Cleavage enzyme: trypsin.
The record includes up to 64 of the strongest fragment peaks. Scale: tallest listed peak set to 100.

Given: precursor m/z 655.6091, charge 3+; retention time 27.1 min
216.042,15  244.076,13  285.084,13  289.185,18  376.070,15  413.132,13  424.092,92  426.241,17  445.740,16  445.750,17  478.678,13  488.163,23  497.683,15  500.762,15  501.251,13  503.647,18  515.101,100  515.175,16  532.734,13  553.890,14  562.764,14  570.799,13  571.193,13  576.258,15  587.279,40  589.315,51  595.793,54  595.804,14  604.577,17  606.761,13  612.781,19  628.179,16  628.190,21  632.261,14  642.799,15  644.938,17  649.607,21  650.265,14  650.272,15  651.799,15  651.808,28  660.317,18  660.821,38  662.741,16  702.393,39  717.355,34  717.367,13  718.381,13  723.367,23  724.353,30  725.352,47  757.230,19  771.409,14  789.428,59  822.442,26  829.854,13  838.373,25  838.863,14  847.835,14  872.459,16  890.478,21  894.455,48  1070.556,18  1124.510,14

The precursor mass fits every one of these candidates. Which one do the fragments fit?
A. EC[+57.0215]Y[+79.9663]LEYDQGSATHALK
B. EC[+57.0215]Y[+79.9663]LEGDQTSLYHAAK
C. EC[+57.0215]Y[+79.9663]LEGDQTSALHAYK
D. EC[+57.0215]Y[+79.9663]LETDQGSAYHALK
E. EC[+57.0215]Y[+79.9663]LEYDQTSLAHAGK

The answer is EC[+57.0215]Y[+79.9663]LEGDQTSLYHAAK, option B.

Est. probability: 0.99
Interpreted peaks:
mz,ion
216.042,imm Y(ph)
289.185,y3
426.241,y4
445.740,y8^2+
500.762,y9-H2O^2+
501.251,y9-NH3^2+
515.101,b3-H2O
587.279,y11-NH3^2+
589.315,y5
595.793,y11^2+
628.179,b4-H2O
649.607,precursor-H2O^3+
651.799,y12-NH3^2+
660.317,y12^2+
702.393,y6
757.230,b5-H2O
771.409,y7-H2O
789.428,y7
829.854,y14-NH3^2+
838.373,y14^2+
872.459,y8-H2O
890.478,y8